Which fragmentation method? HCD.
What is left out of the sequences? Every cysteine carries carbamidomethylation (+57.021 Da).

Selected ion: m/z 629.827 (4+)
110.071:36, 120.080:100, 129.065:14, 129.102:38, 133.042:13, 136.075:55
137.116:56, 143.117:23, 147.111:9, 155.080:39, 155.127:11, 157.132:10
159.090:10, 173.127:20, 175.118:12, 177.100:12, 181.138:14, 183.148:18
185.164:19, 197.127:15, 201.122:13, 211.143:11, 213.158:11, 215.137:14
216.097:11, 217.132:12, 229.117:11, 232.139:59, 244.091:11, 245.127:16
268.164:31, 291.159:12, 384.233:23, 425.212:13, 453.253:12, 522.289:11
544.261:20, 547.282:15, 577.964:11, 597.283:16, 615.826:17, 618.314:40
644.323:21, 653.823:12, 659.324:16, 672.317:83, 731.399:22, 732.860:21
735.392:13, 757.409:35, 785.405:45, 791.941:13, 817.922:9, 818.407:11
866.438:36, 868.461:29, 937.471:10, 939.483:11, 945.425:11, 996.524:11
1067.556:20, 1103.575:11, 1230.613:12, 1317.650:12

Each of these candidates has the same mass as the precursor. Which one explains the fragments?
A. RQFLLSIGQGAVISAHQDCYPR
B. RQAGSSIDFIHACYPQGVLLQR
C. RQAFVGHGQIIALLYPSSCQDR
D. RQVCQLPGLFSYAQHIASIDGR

Pick D, RQVCQLPGLFSYAQHIASIDGR.

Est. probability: 99%
Fragment matches: 120.080 -> F immonium, 672.317 -> b5, 232.139 -> y2, 136.075 -> Y immonium, 785.405 -> b6, 618.314 -> y6, 155.080 -> int. PG, 110.071 -> H immonium, 866.438 -> y16++, 757.409 -> a6, 268.164 -> int. LPG, 868.461 -> y8, 384.233 -> b3, 731.399 -> y7, 732.860 -> y13++, 644.323 -> a5, 173.127 -> int. SI-CO, 1067.556 -> y10, 544.261 -> b4, 183.148 -> int. LP-CO, 659.324 -> y12++, 547.282 -> y5, 133.042 -> C(cam) immonium, 201.122 -> int. SI, 175.118 -> y1, 1317.650 -> y12, 1230.613 -> y11, 211.143 -> int. LP, 996.524 -> y9, 939.483 -> b8, 229.117 -> int. ID, 577.964 -> y16+++, 817.922 -> y15++